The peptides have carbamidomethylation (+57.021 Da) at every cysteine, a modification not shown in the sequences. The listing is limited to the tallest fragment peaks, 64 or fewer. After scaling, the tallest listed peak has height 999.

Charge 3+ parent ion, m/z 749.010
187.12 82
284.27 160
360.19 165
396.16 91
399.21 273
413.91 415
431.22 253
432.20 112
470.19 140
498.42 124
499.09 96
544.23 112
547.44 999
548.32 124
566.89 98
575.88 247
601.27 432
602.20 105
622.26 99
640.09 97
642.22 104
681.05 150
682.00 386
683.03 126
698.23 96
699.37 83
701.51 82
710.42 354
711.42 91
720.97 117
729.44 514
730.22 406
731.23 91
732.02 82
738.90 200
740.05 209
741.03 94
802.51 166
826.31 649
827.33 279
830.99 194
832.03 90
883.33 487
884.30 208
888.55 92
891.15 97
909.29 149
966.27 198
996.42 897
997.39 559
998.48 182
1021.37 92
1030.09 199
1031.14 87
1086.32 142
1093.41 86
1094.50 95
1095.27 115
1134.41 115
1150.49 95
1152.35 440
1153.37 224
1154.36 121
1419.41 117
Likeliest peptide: GEPGEDGPSGPDGPP(+15.99)GPQGLAGQR (moderate, 75%)
Ion assignments: 360.19 -> y3 | 431.22 -> y4 | 544.23 -> y5 | 601.27 -> y6 | 729.44 -> y7 | 996.42 -> y10 | 1093.41 -> y11 | 547.44 -> y11 2+ | 1150.49 -> y12 | 575.88 -> y12 2+ | 802.51 -> y17 2+ | 830.99 -> y18 2+ | 888.55 -> y19 2+ | 1030.09 -> y22 2+ | 1094.50 -> y23 2+ | 187.12 -> b2 | 470.19 -> b5 | 642.22 -> b7 | 1095.27 -> b12 | 1152.35 -> b13 | 1419.41 -> b16 | 413.91 -> y8 2+ or b9 2+ | 682.00 -> y14 2+ or b15 2+ | 710.42 -> y15 2+ or b16 2+ | 826.31 -> y8 or b9 | 883.33 -> y9 or b10 | 602.20 -> y6 M+1 | 997.39 -> y10 M+1 | 1153.37 -> b13 M+1

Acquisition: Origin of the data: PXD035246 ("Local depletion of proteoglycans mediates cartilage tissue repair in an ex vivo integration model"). Sample species: Sus scrofa domesticus. Porcine articular cartilage explants were injured (cut) or left uninjured and cultured to study how damaged cartilage surfaces integrate. Newly synthesized proteins were labelled by pulsed SILAC (heavy arginine and lysine for 7 days after a light pre-culture) and the integration tissue was analysed by proteomics. Sample conditions: material: articular cartilage explant; medium: SILAC DMEM with 10% dialyzed FBS, heavy arginine and lysine. Peptides were produced with trypsin as the protease. Instrument: Orbitrap Fusion Lumos (fragmentation by HCD). Low-resolution MS/MS; allow 0.5 m/z on fragment masses.